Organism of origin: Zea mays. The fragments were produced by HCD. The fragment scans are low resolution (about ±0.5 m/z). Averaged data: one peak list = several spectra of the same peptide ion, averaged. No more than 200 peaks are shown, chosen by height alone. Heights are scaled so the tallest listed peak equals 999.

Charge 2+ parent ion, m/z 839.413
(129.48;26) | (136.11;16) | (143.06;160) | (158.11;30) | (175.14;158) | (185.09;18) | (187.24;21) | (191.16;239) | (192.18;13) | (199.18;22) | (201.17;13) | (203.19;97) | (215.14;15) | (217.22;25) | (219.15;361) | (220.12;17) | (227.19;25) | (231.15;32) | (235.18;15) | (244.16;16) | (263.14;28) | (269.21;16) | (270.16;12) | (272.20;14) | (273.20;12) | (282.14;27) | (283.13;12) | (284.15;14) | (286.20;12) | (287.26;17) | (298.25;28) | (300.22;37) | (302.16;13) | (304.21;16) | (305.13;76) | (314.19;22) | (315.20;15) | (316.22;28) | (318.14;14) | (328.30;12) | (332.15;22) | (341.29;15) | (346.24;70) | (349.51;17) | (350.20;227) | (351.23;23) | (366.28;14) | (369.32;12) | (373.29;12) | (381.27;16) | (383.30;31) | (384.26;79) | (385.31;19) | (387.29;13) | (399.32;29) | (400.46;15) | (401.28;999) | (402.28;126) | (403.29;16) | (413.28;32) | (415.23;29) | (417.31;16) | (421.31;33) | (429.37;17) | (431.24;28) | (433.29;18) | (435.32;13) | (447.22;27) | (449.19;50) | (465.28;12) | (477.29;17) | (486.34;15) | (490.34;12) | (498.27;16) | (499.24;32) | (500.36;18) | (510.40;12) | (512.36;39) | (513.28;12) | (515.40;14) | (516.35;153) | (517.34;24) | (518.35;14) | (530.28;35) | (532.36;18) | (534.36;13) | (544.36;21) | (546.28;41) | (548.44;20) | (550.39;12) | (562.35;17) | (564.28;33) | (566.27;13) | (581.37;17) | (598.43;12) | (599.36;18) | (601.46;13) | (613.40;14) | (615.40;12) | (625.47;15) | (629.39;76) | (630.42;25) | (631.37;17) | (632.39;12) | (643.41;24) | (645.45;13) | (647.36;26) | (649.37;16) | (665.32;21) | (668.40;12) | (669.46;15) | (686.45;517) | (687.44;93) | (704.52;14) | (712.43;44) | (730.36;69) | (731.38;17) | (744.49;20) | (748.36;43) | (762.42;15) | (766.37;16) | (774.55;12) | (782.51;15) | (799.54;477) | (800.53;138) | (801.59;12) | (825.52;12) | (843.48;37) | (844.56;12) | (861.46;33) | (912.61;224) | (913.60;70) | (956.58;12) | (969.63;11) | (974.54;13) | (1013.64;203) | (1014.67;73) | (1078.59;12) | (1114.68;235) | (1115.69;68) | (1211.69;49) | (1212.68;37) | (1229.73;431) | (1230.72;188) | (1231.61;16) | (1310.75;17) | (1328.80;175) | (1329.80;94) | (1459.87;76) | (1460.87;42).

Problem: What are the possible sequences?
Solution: SMMVDTTILGLDPER
Assignment confidence: 0.99

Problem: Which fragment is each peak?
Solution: 175.14 -> y1 +R, 401.28 -> y3 +PE, 516.35 -> y4 +D, 629.39 -> y5 +L, 686.45 -> y6 +G, 799.54 -> y7 +L, 912.61 -> y8 +I, 1013.64 -> y9 +T, 1114.68 -> y10 +T, 1229.73 -> y11 +D, 1328.80 -> y12 +V, 1459.87 -> y13 +M, 219.15 -> b2 +SM, 350.20 -> b3 +M, 449.19 -> b4 +V, 564.28 -> b5 +D, 665.32 -> b6 +T, 158.11 -> y1-NH3, 383.30 -> y3-H2O, 384.26 -> y3-NH3, 499.24 -> y4-NH3, 1211.69 -> y11-H2O, 332.15 -> b3-H2O, 431.24 -> b4-H2O, 546.28 -> b5-H2O, 647.36 -> b6-H2O, 748.36 -> b7-H2O, 861.46 -> b8-H2O, 191.16 -> a2, 421.31 -> a4, 351.23 -> b3 iso1, 385.31 -> y3-NH3 iso1, 402.28 -> y3 iso1, 517.34 -> y4 iso1, 630.42 -> y5 iso1, 687.44 -> y6 iso1, 800.53 -> y7 iso1, 913.60 -> y8 iso1, 1014.67 -> y9 iso1, 1115.69 -> y10 iso1, 1230.72 -> y11 iso1, 1329.80 -> y12 iso1, 1460.87 -> y13 iso1

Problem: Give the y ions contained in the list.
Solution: y1, y3, y4, y5, y6, y7, y8, y9, y10, y11, y12 and y13.

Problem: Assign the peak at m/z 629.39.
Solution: m/z 629.39 represents y5, namely the last 5 residues (LDPER), charge 1+.

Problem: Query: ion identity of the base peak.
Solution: Identity of m/z 401.28: y3 - the last 3 residues (PER), charge 1+.